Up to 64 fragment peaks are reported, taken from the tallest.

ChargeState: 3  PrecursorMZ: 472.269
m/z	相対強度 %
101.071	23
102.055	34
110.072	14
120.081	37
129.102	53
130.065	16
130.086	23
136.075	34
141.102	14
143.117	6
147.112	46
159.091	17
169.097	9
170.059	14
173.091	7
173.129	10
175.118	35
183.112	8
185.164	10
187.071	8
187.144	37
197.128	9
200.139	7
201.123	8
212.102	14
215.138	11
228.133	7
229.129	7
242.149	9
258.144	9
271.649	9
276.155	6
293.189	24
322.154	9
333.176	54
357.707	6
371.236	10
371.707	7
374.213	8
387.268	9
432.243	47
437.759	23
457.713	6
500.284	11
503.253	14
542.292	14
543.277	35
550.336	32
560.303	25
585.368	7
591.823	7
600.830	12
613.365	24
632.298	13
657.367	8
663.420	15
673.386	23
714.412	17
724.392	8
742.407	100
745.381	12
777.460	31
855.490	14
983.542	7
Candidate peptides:
1. TLRELEIQVGEK | 0.99
Theoretical neutral mass: 1413.7827 Da | Intensity explained: 61% | Protein match: EF-hand calcium-binding domain-containing protein 6 (EFCAB6, Q5THR3) | Taxon: Homo sapiens
Peak annotations: imm(Q) 101.07, imm(E) 102.06, y1-H2O 129.10, y1-NH3 130.09, y1 147.11, int(GE) 187.07, a2 187.14, b2-H2O 197.13, int(QV-CO) 200.14, b2 215.14, int(QV) 228.13, int(IQ) 242.15, y2-H2O 258.14, y5-H2O++ 271.65, y2 276.16, y3 333.18, b3 371.24, b6++ 371.71, y4 432.24, b4 500.28, y5-H2O 542.29, y5-NH3 543.28, y5 560.30, a5 585.37, y10-H2O++ 591.82, y10++ 600.83, b5 613.37, y11++ 657.37, y6 673.39, a6 714.41, b6-H2O 724.39, b6 742.41, b7 855.49, b8 983.54

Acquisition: Source organism: Homo sapiens. The sample: material: ejaculated spermatozoa. Cleavage enzyme: trypsin. The technique used to fragment the peptides was HCD.